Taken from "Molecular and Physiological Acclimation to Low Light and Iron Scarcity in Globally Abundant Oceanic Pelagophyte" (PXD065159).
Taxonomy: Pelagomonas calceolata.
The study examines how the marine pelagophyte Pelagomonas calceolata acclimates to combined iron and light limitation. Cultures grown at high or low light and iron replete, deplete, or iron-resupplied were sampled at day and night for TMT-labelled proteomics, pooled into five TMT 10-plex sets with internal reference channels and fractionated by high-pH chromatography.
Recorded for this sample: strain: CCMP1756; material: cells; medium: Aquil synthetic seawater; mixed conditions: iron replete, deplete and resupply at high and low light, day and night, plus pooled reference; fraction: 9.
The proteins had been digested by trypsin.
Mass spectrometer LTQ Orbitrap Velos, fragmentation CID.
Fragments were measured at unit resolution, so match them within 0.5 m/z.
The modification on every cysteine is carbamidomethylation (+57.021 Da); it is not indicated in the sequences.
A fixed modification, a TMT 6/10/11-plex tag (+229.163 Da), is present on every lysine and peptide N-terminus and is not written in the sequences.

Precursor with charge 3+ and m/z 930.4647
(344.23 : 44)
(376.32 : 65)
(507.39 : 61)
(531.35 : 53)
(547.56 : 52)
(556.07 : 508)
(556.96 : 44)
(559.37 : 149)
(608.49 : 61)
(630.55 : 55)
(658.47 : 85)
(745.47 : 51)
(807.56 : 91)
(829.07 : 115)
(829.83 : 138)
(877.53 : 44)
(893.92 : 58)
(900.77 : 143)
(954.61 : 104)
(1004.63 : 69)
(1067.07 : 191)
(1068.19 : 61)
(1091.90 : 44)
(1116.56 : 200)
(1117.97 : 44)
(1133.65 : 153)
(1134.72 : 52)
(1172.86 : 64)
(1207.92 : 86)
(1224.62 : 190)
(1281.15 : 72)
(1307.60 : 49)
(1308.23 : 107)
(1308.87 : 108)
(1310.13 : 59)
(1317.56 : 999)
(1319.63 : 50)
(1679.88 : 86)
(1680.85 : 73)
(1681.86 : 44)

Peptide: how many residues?
Its length is 20 residues.

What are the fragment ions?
{"376.32": "y1 +K", "507.39": "y2 +M", "608.49": "y3 +T", "807.56": "y5 +AQ", "954.61": "y6 +F", "556.07": "y7(2+) +R", "829.07": "y12(2+)", "344.23": "b1 +N", "559.37": "b3 +SQ", "658.47": "b4 +V", "745.47": "b5 +S", "1004.63": "b7 +CV", "1133.65": "b8 +E", "1679.88": "b13", "1091.90": "b17(2+)", "1207.92": "b19(2+) +TM", "1308.87": "y9-H2O", "531.35": "a3", "630.55": "a4", "877.53": "a6", "1134.72": "b8 isotope", "1680.85": "b13 isotope"}

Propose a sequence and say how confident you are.
NSQVSCVEACVTDRFAQTMK (99%)

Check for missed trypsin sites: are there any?
1: after R14.

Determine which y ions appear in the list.
y1, y2, y3, y5, y6, y7 and y12.